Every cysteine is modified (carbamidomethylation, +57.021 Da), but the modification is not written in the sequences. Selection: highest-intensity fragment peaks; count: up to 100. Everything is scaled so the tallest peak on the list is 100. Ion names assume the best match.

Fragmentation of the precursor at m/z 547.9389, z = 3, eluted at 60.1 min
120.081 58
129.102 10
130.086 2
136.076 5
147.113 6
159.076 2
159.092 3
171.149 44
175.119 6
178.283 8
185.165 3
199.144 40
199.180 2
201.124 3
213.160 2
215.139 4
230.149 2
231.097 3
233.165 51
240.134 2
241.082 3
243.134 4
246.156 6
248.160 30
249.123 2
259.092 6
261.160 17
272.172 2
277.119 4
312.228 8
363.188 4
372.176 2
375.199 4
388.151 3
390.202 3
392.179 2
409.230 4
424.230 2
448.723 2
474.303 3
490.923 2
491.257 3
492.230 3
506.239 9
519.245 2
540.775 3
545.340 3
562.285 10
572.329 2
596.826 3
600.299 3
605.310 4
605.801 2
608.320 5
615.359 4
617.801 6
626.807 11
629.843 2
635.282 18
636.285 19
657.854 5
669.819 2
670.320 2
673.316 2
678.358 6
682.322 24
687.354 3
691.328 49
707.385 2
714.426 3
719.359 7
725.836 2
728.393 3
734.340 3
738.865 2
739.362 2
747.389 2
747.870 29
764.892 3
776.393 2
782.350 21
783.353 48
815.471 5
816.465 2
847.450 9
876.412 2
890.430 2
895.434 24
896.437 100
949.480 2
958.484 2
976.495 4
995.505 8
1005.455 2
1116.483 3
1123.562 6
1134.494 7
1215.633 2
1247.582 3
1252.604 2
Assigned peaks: 120.081 = F immonium, 129.102 = y1-H2O, 130.086 = y1-NH3, 147.113 = y1, 230.149 = y2-H2O, 233.165 = a2, 248.160 = y2, 261.160 = b2, 363.188 = y3, 372.176 = internal-LEE, 390.202 = b3, 424.230 = y7++, 492.230 = y4, 519.245 = b4, 562.285 = y9++, 605.310 = y5, 617.801 = y10-H2O++, 626.807 = y10++, 682.322 = y11-H2O++, 691.328 = y11++, 719.359 = y6, 738.865 = y12-H2O++, 739.362 = y12-NH3++, 747.870 = y12++, 847.450 = y7, 958.484 = y8-H2O, 976.495 = y8, 1123.562 = y9, 1252.604 = y10
Candidate: FLEEFEKNLEDTK [0.99]
Formula: C74H112N16O26
Calculated monoisotopic mass: 1640.7934 Da
Intensity explained: 40%
Bond coverage: 12 of 12
Protein match: Rap guanine nucleotide exchange factor 6 (RAPGEF6, Q8TEU7)
Species: Homo sapiens
Observed mass: 1640.795 Da

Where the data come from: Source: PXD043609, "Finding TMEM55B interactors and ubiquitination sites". Source species: Homo sapiens. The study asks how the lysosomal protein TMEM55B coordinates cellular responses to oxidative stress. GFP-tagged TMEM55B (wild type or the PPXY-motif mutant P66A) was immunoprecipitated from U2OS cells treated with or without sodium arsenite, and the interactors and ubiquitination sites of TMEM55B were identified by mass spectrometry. Experimental condition: strain: U2OS; material: cells; genotype: overexpression of TMEM55B-GFP; extract: GFP immunoprecipitation, gel bands. The protease used was trypsin. Spectra from Orbitrap Fusion Lumos, fragmentation method HCD.